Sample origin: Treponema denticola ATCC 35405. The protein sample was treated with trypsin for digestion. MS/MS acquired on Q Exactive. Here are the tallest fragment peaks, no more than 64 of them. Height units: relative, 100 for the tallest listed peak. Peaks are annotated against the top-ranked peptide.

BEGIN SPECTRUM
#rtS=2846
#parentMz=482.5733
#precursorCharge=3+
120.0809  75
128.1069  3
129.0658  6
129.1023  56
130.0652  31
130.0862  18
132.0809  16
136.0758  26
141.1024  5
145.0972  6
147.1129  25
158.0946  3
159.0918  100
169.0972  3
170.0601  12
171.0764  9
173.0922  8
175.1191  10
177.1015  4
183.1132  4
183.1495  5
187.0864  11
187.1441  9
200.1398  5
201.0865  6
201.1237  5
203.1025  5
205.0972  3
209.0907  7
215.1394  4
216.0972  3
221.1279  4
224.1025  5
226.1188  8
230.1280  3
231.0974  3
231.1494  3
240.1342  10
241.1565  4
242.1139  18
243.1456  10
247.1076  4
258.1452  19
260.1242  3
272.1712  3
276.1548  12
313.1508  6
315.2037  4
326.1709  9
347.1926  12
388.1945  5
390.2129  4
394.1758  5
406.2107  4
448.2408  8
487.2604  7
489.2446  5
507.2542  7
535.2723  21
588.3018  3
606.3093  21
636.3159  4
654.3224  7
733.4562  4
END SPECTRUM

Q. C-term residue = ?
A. Lysine [K].

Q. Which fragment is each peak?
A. 147.11: y1 +K | 276.15: y2 +E | 347.19: y3 +A | 448.24: y4 +T | 535.27: y5 +S | 606.31: y6 +A | 243.15: b2 +NK | 406.21: b3 +Y | 507.25: b4 +T | 654.32: b5 +F | 129.10: y1-H2O | 130.09: y1-NH3 | 258.15: y2-H2O | 588.30: y6-H2O | 226.12: b2-NH3 | 388.19: b3-H2O | 489.24: b4-H2O | 636.32: b5-H2O | 145.10: int TA-CO | 173.09: int TA | 201.09: int AE | 242.11: int AST-H2O | 260.12: int AST | 120.08: immonium F | 136.08: immonium Y | 159.09: immonium W

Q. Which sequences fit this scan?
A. {"NKYTFWASTAEK": "near certain"}

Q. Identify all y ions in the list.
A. y1, y2, y3, y4, y5 and y6.